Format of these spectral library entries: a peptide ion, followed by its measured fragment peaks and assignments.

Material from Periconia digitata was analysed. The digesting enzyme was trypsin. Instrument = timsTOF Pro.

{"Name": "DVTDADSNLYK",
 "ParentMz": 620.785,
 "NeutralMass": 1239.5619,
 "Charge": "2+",
 "peaks": [[215.103,3,"b2"],[310.174,2,"y2"],[316.149,2,"b3"],[340.389,1],[344.134,2],[381.147,1],[385.165,2],[403.169,4],[431.166,3,"b4"],[458.182,2],[473.231,1],[493.216,1],[496.230,1],[500.209,1],[512.768,4],[514.243,3],[516.228,2],[530.228,1],[534.736,2],[537.298,3,"y4"],[559.757,1],[569.192,1],[571.792,2],[581.282,3],[591.757,1],[599.234,4,"b6-H2O"],[605.270,1],[612.276,6,"prec-NH3++"],[614.293,2],[617.235,3,"b6"],[624.329,11,"y5"],[681.287,3],[682.243,1],[700.282,2],[711.347,3],[717.291,3],[739.358,31,"y6"],[764.324,2],[792.382,2,"y7-H2O"],[801.310,2],[810.397,42,"y7"],[813.397,2],[818.310,9,"b8"],[819.326,2],[826.357,1],[851.885,2],[880.369,2],[925.424,68,"y8"],[931.406,5,"b9"],[949.387,1],[991.449,1],[996.438,2],[1008.460,9,"y9-H2O"],[1009.448,1,"y9-NH3"],[1022.452,1],[1026.466,100,"y9"],[1095.529,2],[1096.454,1],[1135.535,3],[1141.489,2],[1145.613,2],[1204.541,5],[1222.541,13],[1240.585,15]]}
How sure: very strong

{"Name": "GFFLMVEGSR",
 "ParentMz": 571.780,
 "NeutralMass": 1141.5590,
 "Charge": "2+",
 "peaks": [[217.131,1],[261.153,2],[299.180,1],[319.168,7,"y3"],[324.166,2,"a3"],[352.162,21,"b3"],[372.188,1],[396.213,1],[431.200,1],[437.251,1],[448.212,14,"y4"],[466.251,2],[475.271,1],[491.265,2,"FLMV internal"],[495.259,1],[520.289,2],[522.265,1],[545.446,1],[547.281,40,"y5"],[561.254,2],[562.773,4,"prec-H2O++"],[569.296,2],[581.308,1],[588.305,3],[596.285,2,"b5"],[598.289,2],[660.303,1,"y6-H2O"],[667.361,2],[675.338,1],[678.318,100,"y6"],[694.350,1],[701.389,1],[721.392,2],[773.401,2,"y7-H2O"],[784.408,1],[791.403,70,"y7"],[850.418,3],[891.437,1],[938.476,37,"y8"],[939.468,5],[956.563,3]]}
How sure: very strong